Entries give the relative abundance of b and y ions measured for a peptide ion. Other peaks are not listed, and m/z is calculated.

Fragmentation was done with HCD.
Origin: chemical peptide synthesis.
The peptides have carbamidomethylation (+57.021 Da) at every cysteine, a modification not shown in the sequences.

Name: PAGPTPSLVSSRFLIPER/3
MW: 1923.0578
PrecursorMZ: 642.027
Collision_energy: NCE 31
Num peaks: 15
169.097 21 b2
175.119 15 y1
226.119 13 b3
401.214 7 y3
424.219 1 b5
509.296 1 y8²⁺
552.812 2 y9²⁺
602.346 4 y10²⁺
658.888 4 y11²⁺
702.404 6 y12²⁺
750.930 58 y13²⁺
801.454 11 y14²⁺
849.981 31 y15²⁺
878.491 100 y16²⁺
914.010 55 y17²⁺

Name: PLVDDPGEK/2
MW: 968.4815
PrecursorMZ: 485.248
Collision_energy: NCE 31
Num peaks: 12
147.113 4 y1
211.144 31 b2
276.155 3 y2
310.213 4 b3
333.177 6 y3
425.239 4 b4
430.230 100 y4
540.266 16 b5
545.257 5 y5
660.284 9 y6
759.352 34 y7
872.436 19 y8

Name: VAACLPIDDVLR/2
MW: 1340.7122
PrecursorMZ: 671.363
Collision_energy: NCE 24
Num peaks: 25
171.113 8 b2
175.119 2 y1
242.150 5 b3
288.203 1 y2
387.271 1 y3
402.181 8 b4
414.235 2 y7²⁺
470.777 2 y8²⁺
502.298 2 y4
515.265 19 b5
550.792 5 y9²⁺
586.311 11 y10²⁺
612.317 1 b6
617.325 3 y5
621.829 3 y11²⁺
725.401 1 b7
730.409 2 y6
827.462 100 y7
940.546 18 y8
955.455 1 b9
1054.524 1 b10
1100.577 10 y9
1167.608 1 b11
1171.614 8 y10
1242.651 1 y11

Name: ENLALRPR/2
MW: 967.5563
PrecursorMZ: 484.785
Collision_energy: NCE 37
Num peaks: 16
175.119 57 y1
244.093 100 b2
271.182 9 y4²⁺
272.172 77 y2
306.701 18 y5²⁺
357.177 27 b3
363.243 34 y6²⁺
420.264 75 y7²⁺
428.214 7 b4
428.273 9 y3
541.357 22 y4
612.394 48 y5
697.399 11 b6
725.478 25 y6
794.452 11 b7
839.521 6 y7

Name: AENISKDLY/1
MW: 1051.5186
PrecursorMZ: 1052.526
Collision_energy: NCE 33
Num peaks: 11
201.087 31 b2
315.130 100 b3
428.214 16 b4
515.246 11 b5
538.287 19 y4
625.319 20 y5
643.341 3 b6
738.403 3 y6
758.368 49 b7
852.446 2 y7
871.452 13 b8

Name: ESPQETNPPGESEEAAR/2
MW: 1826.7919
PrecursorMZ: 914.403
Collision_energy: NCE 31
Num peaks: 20
175.119 2 y1
317.193 3 y3
442.193 3 b4
446.236 1 y4
473.217 2 y9²⁺
521.744 16 y10²⁺
571.236 2 b5
575.278 1 y5
662.310 6 y6
672.284 3 b6
786.326 2 b7
791.353 1 y7
806.366 5 y15²⁺
848.374 5 y8
945.427 20 y9
1042.480 100 y10
1156.523 19 y11
1257.571 17 y12
1386.613 7 y13
1514.672 1 y14

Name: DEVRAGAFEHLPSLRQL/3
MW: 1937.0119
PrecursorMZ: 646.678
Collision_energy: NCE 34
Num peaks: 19
132.102 5 y1
245.077 5 b2
357.219 7 y6²⁺
416.262 1 y3
482.290 1 y8²⁺
500.246 2 b4
529.346 2 y4
556.760 40 b10²⁺
571.283 1 b5
613.302 3 b11²⁺
616.378 5 y5
628.305 2 b6
699.342 7 b7
713.430 100 y6
826.515 12 y7
846.410 12 b8
963.573 2 y8
975.453 49 b9
1112.512 4 b10

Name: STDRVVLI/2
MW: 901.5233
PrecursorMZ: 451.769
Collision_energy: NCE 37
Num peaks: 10
132.102 49 y1
189.087 9 b2
230.611 4 b4²⁺
245.186 32 y2
460.215 82 b4
559.283 88 b5
599.424 4 y5
658.352 100 b6
714.451 20 y6
771.436 25 b7

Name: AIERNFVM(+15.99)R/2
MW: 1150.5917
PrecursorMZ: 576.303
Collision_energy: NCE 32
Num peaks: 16
175.119 100 y1
185.128 39 b2
314.171 5 b3
322.154 7 y2
366.195 7 b6²⁺
419.721 33 y6²⁺
421.223 9 y3
470.272 15 b4
484.243 6 y7²⁺
540.785 6 y8²⁺
568.291 27 y4
584.315 11 b5
682.334 17 y5
731.383 35 b6
830.452 69 b7
977.487 18 b8

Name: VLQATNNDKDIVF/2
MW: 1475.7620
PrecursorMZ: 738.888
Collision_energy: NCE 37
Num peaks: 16
166.086 87 y1
213.160 88 b2
265.155 48 y2
341.218 61 b3
412.255 15 b4
482.740 3 y8²⁺
513.303 6 b5
550.273 5 b10²⁺
621.361 6 y5
850.430 2 y7
856.416 7 b8
964.473 3 y8
1065.521 8 y9
1099.538 100 b10
1136.558 4 y10
1212.622 18 b11

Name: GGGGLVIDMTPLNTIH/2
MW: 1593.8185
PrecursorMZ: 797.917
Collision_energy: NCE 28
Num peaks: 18
156.077 58 y1
229.093 13 b4
269.161 12 y2
342.177 62 b5
370.208 5 y3
441.246 58 b6
484.251 6 y4
554.330 19 b7
694.388 67 y6
769.406 9 y15²⁺
795.436 23 y7
800.397 5 b9
901.445 11 b10
926.476 28 y8
1041.503 77 y9
1154.587 100 y10
1253.656 27 y11
1439.756 7 b15

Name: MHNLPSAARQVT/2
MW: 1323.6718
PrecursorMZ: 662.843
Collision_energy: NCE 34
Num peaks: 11
110.071 13 H immonium
120.066 12 y1
269.107 77 b2
383.150 57 b3
496.234 10 b4
597.323 8 y11²⁺
603.314 5 b11²⁺
732.400 7 y7
829.453 100 y8
942.537 19 y9
1056.580 50 y10

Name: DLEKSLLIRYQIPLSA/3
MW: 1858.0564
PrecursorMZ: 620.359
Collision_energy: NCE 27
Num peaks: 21
177.087 54 y2
229.118 3 b2
290.171 2 y3
358.161 2 b3
387.224 22 y4
486.256 1 b4
500.308 1 y5
534.824 1 b9²⁺
573.288 1 b5
616.356 1 b10²⁺
680.385 43 b11²⁺
686.372 1 b6
736.927 100 b12²⁺
785.454 21 b13²⁺
799.456 2 b7
841.996 58 b14²⁺
885.512 8 b15²⁺
912.540 2 b8
1068.641 1 b9
1359.763 1 b11
1472.847 1 b12

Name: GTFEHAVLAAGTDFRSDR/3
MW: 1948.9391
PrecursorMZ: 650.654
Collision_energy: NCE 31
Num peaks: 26
159.076 3 b2
175.119 29 y1
306.145 1 b3
340.677 67 y5²⁺
377.178 2 y3
398.191 1 y6²⁺
435.187 3 b4
477.225 3 y8²⁺
512.744 8 y9²⁺
548.263 22 y10²⁺
572.246 14 b5
604.805 37 y11²⁺
643.283 18 b6
654.339 61 y12²⁺
680.347 6 y5
689.857 100 y13²⁺
742.352 8 b7
758.387 62 y14²⁺
795.374 1 y6
822.908 21 y15²⁺
855.436 7 b8
888.421 6 b17²⁺
896.442 9 y16²⁺
926.473 4 b9
997.510 2 b10
1270.606 4 b13